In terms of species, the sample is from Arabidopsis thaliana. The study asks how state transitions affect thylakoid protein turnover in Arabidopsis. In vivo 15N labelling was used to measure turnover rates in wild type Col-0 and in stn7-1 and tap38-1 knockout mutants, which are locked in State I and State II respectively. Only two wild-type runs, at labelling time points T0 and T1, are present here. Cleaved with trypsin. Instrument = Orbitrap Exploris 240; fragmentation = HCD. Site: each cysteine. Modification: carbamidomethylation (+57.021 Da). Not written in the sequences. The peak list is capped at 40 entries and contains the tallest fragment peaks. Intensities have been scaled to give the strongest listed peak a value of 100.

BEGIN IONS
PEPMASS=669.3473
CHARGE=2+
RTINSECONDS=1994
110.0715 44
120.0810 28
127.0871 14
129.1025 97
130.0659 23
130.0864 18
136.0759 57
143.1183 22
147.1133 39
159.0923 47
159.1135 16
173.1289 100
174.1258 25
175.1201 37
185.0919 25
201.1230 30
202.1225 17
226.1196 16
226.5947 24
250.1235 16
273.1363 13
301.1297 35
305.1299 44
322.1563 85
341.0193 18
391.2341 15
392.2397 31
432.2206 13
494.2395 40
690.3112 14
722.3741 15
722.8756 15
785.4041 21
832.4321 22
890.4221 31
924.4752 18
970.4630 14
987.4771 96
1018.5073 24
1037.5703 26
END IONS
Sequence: YHLGLSNFTTGK
Reliability: 90%
PTMs: none
Chemical formula: C61H92N16O18
Calculated mass: 1336.6776 Da
Bonds covered: 4 of 11
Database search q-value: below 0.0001
Protein match: Small COPII coat GTPase SAR1A (SAR1A, O04834)
Taxon: Arabidopsis thaliana
Neutral mass: 1336.680 Da
Peaks accounted for:
y1-H2O	129.10
imm. Y	136.08
imm. H	110.07
y1	147.11
b2	301.13
imm. F	120.08
y10	1037.57
b7	785.40
y1-NH3	130.09
y9	924.48
a2	273.14